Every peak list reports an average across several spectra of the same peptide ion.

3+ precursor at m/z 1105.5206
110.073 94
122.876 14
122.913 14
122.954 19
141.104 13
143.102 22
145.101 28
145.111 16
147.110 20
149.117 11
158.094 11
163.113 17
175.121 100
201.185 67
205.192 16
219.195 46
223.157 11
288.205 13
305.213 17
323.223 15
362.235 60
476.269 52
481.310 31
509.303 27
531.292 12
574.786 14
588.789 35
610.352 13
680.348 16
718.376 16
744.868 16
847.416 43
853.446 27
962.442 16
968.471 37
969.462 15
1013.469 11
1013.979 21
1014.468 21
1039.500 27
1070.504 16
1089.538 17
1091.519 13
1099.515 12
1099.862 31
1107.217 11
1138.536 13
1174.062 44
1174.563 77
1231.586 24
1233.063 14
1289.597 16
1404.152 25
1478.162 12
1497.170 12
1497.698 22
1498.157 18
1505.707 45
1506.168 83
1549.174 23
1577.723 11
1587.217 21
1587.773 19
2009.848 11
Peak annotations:
175.121 → y1
288.205 → y2
718.376 → y6
847.416 → y7
962.442 → y8
680.348 → y11(2+)
744.868 → y12(2+)
1013.469 → y16(2+)
1138.536 → y18(2+)
1174.062 → y19(2+)
362.235 → b1
509.303 → b2
610.352 → b3
853.446 → b5
968.471 → b6
1039.500 → b7
588.789 → b8(2+)
158.094 → y1-NH3
481.310 → a2
1099.515 → parent-H2O(3+)
1099.862 → parent-NH3(3+)
110.073 → imm. H
305.213 → intact tag
969.462 → b6+i
1013.979 → y16(2+)+i
1014.468 → y16(2+)+2i
1174.563 → y19(2+)+i
Suggested sequence: [iTRAQ8plex]-GFTQDDAHIFC[Carbamidomethyl]TEEQIRDEVNGC[Carbamidomethyl]IR
Chance of being right: 0.99
Modified residues: an iTRAQ 8-plex tag on the N-terminus, carbamidomethylation on C11 and carbamidomethylation on C23
Explained intensity: 51%
Bonds covered: 15 of 24
Source protein: Threonine--tRNA ligase (thrS, P0A8M3)
Location: 378-402

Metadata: The sample derives from Escherichia coli. The peptide ions were fragmented by HCD.